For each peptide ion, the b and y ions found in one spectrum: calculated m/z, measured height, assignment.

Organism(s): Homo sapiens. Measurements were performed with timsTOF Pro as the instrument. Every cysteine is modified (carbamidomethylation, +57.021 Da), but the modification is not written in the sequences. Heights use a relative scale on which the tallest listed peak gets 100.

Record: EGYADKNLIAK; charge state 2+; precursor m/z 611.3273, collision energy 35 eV
- mz 444.3181 i 49 id y4
- mz 686.4559 i 38 id y6
- mz 801.4828 i 100 id y7
- mz 872.5200 i 95 id y8
- mz 891.4207 i 52 id b8
- mz 1075.5419 i 69 id b10

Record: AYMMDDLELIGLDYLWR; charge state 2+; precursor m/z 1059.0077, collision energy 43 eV
- mz 235.1077 i 61 id b2
- mz 366.1482 i 50 id b3
- mz 474.2823 i 21 id y3
- mz 752.3726 i 34 id y5
- mz 840.3267 i 20 id b7
- mz 922.4781 i 100 id y7
- mz 969.3693 i 24 id b8
- mz 1035.5621 i 37 id y8
- mz 1082.4532 i 25 id b9
- mz 1148.6462 i 38 id y9
- mz 1195.5374 i 16 id b10

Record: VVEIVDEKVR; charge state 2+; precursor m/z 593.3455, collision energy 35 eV
- mz 328.1867 i 54 id b3
- mz 441.2708 i 31 id b4
- mz 531.3250 i 45 id y4
- mz 646.3519 i 47 id y5
- mz 745.4203 i 100 id y6
- mz 858.5043 i 60 id y7
- mz 987.5469 i 48 id y8
- mz 1086.6154 i 35 id y9

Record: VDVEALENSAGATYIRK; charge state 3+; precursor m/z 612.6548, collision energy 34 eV
- mz 314.1711 i 71 id b3
- mz 443.2137 i 60 id b4
- mz 514.2507 i 12 id b5
- mz 540.7935 i 100 id y10^2
- mz 627.3348 i 45 id b6
- mz 661.8568 i 23 id y12^2
- mz 680.4090 i 59 id y5
- mz 751.4461 i 42 id y6
- mz 808.4676 i 51 id y7
- mz 868.9443 i 79 id y16^2
- mz 879.5047 i 41 id y8
- mz 966.5367 i 44 id y9
- mz 1209.6222 i 49 id y11

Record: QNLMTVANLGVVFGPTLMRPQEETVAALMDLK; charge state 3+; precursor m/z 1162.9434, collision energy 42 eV
- mz 356.1928 i 69 id b3
- mz 506.2643 i 22 id y4
- mz 588.2810 i 45 id b5
- mz 687.3494 i 40 id b6
- mz 690.3855 i 42 id y6
- mz 722.8712 i 100 id y13^2
- mz 758.3865 i 58 id b7
- mz 866.4420 i 53 id y15^2
- mz 985.5135 i 34 id b9
- mz 1022.0343 i 60 id y18^2
- mz 1042.5350 i 28 id b10
- mz 1050.5450 i 41 id y19^2
- mz 1124.0792 i 41 id y20^2
- mz 1173.6134 i 58 id y21^2
- mz 1240.6719 i 31 id b12
- mz 1365.2219 i 34 id y25^2
- mz 1400.7405 i 26 id y26^2

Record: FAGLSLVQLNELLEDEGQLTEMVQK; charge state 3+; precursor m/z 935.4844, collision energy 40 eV
- mz 275.1714 i 51 id y2
- mz 368.1889 i 37 id y6^2
- mz 374.2398 i 28 id y3
- mz 389.2183 i 27 id b4
- mz 476.2504 i 25 id b5
- mz 505.2803 i 60 id y4
- mz 517.2710 i 32 id y9^2
- mz 589.3344 i 58 id b6
- mz 634.3229 i 33 id y5
- mz 639.3057 i 42 id y11^2
- mz 688.4028 i 28 id b7
- mz 703.8270 i 31 id y12^2
- mz 735.3705 i 100 id y6
- mz 760.3691 i 31 id y13^2
- mz 816.4614 i 46 id b8
- mz 816.9111 i 19 id y14^2
- mz 848.4546 i 31 id y7
- mz 929.5455 i 63 id b9
- mz 938.4539 i 21 id y16^2
- mz 976.5132 i 15 id y8
- mz 1033.5347 i 38 id y9
- mz 1043.5884 i 15 id b10
- mz 1059.0251 i 28 id y18^2
- mz 1108.5593 i 37 id y19^2
- mz 1162.5773 i 43 id y10
- mz 1172.6310 i 40 id b11
- mz 1208.6174 i 23 id y21^2
- mz 1277.6042 i 15 id y11
- mz 1285.7151 i 21 id b12
- mz 1398.7991 i 23 id b13
- mz 1406.6467 i 25 id y12

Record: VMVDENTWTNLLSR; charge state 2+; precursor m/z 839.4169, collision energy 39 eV
- mz 330.1846 i 46 id b3
- mz 375.2350 i 100 id y3
- mz 445.2115 i 13 id b4
- mz 488.3191 i 36 id y4
- mz 574.2542 i 42 id b5
- mz 602.3621 i 31 id y5
- mz 688.2971 i 29 id b6
- mz 703.4097 i 78 id y6
- mz 789.3447 i 44 id b7
- mz 889.4890 i 44 id y7
- mz 975.4241 i 36 id b8
- mz 990.5367 i 25 id y8
- mz 1076.4717 i 22 id b9
- mz 1104.5796 i 38 id y9
- mz 1233.6222 i 40 id y10
- mz 1348.6492 i 32 id y11
- mz 1447.7175 i 14 id y12
- mz 1578.7581 i 19 id y13

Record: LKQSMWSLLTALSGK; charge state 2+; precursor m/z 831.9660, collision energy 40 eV
- mz 370.2449 i 51 id b3
- mz 457.2769 i 72 id b4
- mz 475.2875 i 100 id y5
- mz 576.3351 i 74 id y6
- mz 588.3174 i 48 id b5
- mz 689.4192 i 45 id y7
- mz 889.5353 i 77 id y9
- mz 974.5128 i 21 id b8
- mz 1075.6146 i 50 id y10
- mz 1087.5969 i 30 id b9
- mz 1206.6552 i 16 id y11
- mz 1293.6871 i 7 id y12
- mz 1421.7457 i 22 id y13

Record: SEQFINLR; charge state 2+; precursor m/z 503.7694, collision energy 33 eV
- mz 288.2030 i 44 id y2
- mz 402.2459 i 51 id y3
- mz 515.3300 i 56 id y4
- mz 662.3984 i 74 id y5
- mz 790.4570 i 100 id y6